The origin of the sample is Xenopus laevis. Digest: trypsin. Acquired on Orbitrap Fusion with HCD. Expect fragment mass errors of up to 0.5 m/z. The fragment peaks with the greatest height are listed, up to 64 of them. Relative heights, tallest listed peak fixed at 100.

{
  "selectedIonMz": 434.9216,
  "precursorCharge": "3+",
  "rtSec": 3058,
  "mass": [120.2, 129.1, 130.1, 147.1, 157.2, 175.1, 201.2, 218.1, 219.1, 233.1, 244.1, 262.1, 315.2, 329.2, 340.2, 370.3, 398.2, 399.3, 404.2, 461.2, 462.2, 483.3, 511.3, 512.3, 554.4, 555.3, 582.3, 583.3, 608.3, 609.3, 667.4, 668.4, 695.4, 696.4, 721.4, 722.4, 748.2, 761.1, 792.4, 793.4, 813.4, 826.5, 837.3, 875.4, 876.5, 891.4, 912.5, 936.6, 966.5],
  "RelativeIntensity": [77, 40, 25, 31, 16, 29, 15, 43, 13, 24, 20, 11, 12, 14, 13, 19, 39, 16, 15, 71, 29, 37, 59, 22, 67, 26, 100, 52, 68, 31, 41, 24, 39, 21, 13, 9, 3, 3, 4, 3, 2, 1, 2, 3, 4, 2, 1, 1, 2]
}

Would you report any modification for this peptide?
No, none.

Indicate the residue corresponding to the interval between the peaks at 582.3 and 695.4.
The match is leucine or isoleucine (L/I): gap 113.1, residue mass 113.1.

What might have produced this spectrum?
RGLALALFGGEAK (99%)

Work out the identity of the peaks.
{"b6": 582.3, "immonium F": 120.2, "y5": 461.2, "y6": 608.3, "b5": 511.3, "b6 M+1": 583.3, "y2": 218.1, "a1 or y1-H2O": 129.1, "b7": 695.4, "b4": 398.2, "a5": 483.3, "y6 M+1": 609.3, "y1": 147.1, "y5 M+1": 462.2, "b5 M+1": 512.3, "b7 M+1": 696.4, "a4": 370.3, "y4": 404.2, "y2-NH3": 201.2, "y3-H2O": 329.2, "y7": 721.4, "y8": 792.4}

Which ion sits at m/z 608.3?
The signal at m/z 608.3 is annotated y6: the last 6 residues (FGGEAK), charge 1+.